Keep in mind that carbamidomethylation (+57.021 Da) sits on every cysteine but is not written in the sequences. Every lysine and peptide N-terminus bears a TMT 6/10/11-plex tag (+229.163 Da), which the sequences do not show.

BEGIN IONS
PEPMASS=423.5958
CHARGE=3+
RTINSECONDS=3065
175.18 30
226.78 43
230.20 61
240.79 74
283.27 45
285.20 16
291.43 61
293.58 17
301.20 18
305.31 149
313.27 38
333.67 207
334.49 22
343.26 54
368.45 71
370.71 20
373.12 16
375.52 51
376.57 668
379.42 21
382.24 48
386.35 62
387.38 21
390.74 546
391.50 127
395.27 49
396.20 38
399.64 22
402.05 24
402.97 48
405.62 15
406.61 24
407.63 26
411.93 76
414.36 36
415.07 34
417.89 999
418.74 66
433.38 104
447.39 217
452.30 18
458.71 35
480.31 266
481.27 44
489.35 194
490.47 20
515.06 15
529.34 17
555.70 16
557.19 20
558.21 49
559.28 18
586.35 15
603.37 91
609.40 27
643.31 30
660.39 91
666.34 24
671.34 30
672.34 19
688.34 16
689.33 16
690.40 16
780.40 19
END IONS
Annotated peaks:
m/z 417.89: p-H2O^3
m/z 390.74: b5^2
m/z 480.31: b2
m/z 447.39: b6^2
m/z 333.67: b4^2
m/z 489.35: y2
m/z 305.31: b3^2
m/z 603.37: y3
m/z 660.39: y4
m/z 343.26: b1
m/z 395.27: y5^2
m/z 481.27: b2 isotope
m/z 609.40: b3
m/z 666.34: b4
m/z 490.47: y2 isotope
m/z 780.40: b5
Proposed peptide: IHEGNLK
Match probability: 99%
Modifications: only the fixed ones; Molecular formula: C51[13C]8H99N13[15N]2O15; Calculated mass: 1267.7654 Da; Mass error: +0.1 ppm; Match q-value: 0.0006

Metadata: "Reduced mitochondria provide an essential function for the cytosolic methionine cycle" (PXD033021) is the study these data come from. organism=Paratrimastix pyriformis. Conditions of this sample: material: cells; tmt channels: differential centrifugation subcellular fractions (LOPIT). Peptides were produced with trypsin as the protease. The fragmentation method was CID, and the measurements were made on Orbitrap Fusion. Fragments were measured at unit resolution, so match them within 0.5 m/z.